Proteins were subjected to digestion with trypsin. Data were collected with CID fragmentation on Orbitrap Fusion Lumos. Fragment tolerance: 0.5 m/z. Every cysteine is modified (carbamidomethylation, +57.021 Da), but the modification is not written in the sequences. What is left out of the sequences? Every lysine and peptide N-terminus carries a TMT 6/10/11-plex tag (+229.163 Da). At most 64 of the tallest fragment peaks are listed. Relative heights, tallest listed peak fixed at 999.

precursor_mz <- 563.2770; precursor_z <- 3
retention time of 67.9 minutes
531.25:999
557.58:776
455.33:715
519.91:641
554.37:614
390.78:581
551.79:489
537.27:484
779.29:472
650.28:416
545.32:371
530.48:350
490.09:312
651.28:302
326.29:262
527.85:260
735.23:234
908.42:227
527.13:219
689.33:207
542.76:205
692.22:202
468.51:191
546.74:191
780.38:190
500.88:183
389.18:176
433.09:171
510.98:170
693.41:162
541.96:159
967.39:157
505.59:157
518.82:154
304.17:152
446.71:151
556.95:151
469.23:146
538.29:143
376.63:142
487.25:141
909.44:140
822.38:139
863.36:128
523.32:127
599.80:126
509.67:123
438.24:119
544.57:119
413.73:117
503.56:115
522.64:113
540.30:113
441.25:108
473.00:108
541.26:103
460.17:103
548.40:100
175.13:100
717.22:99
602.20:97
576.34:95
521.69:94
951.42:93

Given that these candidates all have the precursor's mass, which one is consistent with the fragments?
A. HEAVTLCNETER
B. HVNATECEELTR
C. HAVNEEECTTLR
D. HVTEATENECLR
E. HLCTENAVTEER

Best fit: C
b and y ions that find a matching peak: 3 for A, 11 for B, 16 for C, 1 for D and 4 for E.

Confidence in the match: almost certain, 99%
Interpreted peaks: y1+ (175.13), b4++ (326.29), y3+ (389.18), b2+ (438.24), b6++ (455.33), y4+ (490.09), b7++ (519.91), b3+ (537.27), b3+ isotope (538.29), p-H2O+++ (557.58), y9++ (576.34), b8++ (599.80), y5+ (650.28), y6+ (779.29), y7+ (908.42)